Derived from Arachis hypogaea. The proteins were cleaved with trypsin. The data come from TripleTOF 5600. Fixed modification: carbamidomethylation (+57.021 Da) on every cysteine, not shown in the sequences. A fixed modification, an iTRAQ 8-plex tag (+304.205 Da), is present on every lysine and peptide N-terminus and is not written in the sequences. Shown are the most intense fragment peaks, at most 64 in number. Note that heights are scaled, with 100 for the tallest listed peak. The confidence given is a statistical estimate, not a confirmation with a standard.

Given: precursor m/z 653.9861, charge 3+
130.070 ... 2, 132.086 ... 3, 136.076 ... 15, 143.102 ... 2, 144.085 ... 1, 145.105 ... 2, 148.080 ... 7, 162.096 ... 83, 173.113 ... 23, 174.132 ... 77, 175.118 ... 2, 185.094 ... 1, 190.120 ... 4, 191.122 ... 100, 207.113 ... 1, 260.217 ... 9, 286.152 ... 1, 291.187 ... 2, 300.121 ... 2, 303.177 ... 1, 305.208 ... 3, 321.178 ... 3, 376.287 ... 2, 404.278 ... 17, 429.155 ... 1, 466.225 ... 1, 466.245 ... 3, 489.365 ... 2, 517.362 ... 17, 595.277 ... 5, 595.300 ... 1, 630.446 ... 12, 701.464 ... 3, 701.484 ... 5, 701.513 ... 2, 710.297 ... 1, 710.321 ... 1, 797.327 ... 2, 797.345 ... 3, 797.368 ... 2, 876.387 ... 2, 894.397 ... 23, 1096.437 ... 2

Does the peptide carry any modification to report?
No modifications to list.

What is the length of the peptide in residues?
14 residues long.

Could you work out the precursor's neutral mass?
1958.936 Da, obtained as 3 × (m/z − 1.00728).

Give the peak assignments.
imm. Y: 136.076
y1: 175.118
y2-NH3: 286.152
int SDP: 300.121
y2: 303.177
cleaved tag: 305.208
a1: 376.287
b1: 404.278
int PSDE: 429.155
y3: 466.245
a2: 489.365
b2: 517.362
y4: 595.277
b3: 630.446
b4: 701.484
y5: 710.321
y6: 797.345
y7-H2O: 876.387
y7: 894.397
y9: 1096.437

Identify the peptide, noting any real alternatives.
* VILAYSDPSDEYQR [0.99]

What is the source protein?
Ricin B lectin domain-containing protein (Ahy_B06g084328, A0A444YRM3), residues 210 to 223; the same sequence is also encoded elsewhere (other genes: 1).